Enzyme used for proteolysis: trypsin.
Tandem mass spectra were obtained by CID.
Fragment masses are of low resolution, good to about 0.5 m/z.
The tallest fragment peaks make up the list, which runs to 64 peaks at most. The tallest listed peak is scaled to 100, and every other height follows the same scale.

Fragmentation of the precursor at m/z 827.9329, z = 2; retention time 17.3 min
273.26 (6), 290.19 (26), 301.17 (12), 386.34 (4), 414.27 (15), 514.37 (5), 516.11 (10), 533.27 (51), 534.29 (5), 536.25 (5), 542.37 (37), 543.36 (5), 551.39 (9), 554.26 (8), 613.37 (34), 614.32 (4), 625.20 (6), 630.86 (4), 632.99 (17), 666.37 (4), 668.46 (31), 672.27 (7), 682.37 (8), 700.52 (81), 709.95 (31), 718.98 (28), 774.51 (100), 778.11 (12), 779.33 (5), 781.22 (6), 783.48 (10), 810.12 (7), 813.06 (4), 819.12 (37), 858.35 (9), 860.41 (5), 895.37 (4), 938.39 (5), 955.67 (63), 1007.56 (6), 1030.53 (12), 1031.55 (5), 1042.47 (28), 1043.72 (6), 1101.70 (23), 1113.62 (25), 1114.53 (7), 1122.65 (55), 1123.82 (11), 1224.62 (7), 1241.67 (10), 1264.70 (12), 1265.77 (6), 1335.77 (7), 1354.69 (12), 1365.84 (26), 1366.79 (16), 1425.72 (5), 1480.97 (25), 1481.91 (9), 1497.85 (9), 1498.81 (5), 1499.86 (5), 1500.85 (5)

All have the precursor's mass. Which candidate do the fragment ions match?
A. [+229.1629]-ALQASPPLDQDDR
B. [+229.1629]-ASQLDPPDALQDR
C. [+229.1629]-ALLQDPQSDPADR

(A)
Matched b and y ions stand at 17 for A, 7 for B and 7 for C.

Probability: 99%
Peak identities: 290.19 is y_2 | 301.17 is b_1 | 386.34 is a_2 | 414.27 is b_2 | 514.37 is a_3 | 516.11 is y_4-NH3 | 533.27 is y_4 | 534.29 is y_4 13C | 542.37 is b_3 | 543.36 is b_3 13C | 613.37 is b_4 | 614.32 is b_4 13C | 682.37 is b_5-H2O | 700.52 is b_5 | 819.12 is p-H2O^2 | 858.35 is y_7 | 938.39 is y_8-NH3 | 955.67 is y_8 | 1007.56 is b_8 | 1042.47 is y_9 | 1113.62 is y_10 | 1114.53 is y_10 13C | 1122.65 is b_9 | 1123.82 is b_9 13C | 1224.62 is y_11-NH3 | 1241.67 is y_11 | 1354.69 is y_12 | 1365.84 is b_11 | 1366.79 is b_11 13C | 1480.97 is b_12 | 1481.91 is b_12 13C